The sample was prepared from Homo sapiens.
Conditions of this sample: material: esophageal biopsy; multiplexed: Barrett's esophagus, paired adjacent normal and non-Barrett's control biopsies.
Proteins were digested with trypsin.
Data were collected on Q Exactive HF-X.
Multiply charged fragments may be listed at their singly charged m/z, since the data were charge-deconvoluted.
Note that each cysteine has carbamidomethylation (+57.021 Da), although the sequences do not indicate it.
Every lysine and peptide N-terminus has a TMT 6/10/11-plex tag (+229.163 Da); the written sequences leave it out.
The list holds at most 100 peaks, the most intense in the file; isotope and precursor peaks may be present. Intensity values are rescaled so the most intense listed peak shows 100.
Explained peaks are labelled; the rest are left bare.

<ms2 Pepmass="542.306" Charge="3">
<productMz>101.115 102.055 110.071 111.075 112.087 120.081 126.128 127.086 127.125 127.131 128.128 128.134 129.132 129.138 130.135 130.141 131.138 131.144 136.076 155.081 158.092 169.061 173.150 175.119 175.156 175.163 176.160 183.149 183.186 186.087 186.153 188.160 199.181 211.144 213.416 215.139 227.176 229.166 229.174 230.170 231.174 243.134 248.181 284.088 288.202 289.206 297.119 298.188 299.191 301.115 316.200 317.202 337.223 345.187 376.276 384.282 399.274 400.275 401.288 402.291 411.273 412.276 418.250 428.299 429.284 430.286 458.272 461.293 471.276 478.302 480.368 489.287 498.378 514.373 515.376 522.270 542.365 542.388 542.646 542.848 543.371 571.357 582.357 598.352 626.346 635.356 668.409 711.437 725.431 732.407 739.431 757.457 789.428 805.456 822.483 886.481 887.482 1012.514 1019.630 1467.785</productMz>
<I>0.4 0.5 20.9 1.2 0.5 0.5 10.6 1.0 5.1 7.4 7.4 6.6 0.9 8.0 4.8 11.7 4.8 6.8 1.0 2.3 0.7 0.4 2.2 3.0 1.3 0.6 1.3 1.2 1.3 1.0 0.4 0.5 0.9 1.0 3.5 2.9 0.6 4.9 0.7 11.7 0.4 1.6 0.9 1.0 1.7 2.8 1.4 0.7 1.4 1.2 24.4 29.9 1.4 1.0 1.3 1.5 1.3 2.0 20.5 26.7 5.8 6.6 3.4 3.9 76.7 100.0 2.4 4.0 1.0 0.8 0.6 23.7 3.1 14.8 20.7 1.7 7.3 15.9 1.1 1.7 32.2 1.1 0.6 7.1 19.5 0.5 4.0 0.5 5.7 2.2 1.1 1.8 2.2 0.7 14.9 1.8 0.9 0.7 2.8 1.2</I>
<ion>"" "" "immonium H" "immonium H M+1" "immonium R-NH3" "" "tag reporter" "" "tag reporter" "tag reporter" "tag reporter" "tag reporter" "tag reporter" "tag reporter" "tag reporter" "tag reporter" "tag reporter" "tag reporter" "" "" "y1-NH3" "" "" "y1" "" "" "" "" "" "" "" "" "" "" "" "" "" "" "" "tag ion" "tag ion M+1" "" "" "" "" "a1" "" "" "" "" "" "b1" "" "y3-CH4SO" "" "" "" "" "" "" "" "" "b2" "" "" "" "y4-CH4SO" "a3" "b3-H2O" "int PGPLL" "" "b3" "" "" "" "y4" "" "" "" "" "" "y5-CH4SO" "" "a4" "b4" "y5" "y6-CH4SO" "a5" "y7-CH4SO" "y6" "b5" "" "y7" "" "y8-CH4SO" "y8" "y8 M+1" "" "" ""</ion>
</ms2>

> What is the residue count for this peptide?
The peptide is 13 residues long.

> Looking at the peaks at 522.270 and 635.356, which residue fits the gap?
The match is leucine or isoleucine (L/I): gap 113.086, residue mass 113.084.

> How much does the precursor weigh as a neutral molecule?
1623.896 Da, obtained as 3 × (m/z − 1.00728).

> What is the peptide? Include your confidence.
1) STAHLPGPLLSM(ox)R (confidence 0.99)